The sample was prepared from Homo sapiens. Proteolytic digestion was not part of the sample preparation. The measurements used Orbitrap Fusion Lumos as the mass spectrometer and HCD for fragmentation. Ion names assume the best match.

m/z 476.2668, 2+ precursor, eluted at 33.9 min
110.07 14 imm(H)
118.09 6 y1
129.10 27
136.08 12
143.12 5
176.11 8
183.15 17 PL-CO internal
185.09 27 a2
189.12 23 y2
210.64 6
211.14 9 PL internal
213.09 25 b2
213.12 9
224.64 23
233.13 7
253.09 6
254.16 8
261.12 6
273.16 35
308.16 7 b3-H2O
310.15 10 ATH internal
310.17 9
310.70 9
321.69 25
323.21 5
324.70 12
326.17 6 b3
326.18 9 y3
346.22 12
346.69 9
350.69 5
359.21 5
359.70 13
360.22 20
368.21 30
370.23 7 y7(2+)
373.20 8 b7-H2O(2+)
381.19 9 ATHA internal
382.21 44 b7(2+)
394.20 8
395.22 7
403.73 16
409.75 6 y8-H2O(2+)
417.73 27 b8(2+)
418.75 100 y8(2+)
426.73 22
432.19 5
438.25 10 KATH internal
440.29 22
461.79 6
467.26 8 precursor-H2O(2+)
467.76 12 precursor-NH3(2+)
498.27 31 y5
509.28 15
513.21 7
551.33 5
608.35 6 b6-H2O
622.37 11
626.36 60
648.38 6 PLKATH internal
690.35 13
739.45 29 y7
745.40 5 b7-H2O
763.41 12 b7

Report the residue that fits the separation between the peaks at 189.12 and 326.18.
The two peaks differ by 137.06; this matches histidine (H), residue mass 137.06.

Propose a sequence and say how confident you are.
DPLKATHAV (0.99)